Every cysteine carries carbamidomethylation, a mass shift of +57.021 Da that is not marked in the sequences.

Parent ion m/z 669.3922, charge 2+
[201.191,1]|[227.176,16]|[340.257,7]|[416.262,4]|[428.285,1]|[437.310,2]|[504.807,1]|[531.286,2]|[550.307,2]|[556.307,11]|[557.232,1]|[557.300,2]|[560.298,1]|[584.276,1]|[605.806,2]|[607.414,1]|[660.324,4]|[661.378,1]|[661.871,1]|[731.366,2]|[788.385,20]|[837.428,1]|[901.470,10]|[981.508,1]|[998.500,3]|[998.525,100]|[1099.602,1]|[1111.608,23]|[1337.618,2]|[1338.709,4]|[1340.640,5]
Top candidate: ILIPIGAEDQLR [99%]
Elemental formula: C60H104N16O18 | Calculated monoisotopic mass: 1336.7715 Da | Precursor mass error: -1.2 ppm | Matched intensity: 86% | Bonds covered: 8 of 11 | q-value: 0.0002 | Protein's organism: Akkermansia muciniphila | Specificity: one end was not made by the enzyme
Interpreted peaks: b2 227.176, b3 340.257, y3 416.262, b4 437.310, y4 531.286, y10 2+ 556.307, b6 607.414, y5 660.324, y6 731.366, y7 788.385, y8 901.470, y9 998.525, y10 1111.608

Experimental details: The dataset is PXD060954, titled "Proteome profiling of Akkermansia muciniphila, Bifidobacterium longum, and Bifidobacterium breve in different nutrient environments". The sample originates from Akkermansia muciniphila ATCC BAA-835. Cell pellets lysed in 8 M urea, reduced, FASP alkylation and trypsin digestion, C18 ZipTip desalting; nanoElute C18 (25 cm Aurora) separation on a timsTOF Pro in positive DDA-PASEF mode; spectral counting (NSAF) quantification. Sample details: strain: ATCC BAA-835; treatment: monoculture; medium: BHI base medium; material: cell pellet; time: 24 h. Digestion enzyme: trypsin. Mass spectrometer: timsTOF Pro.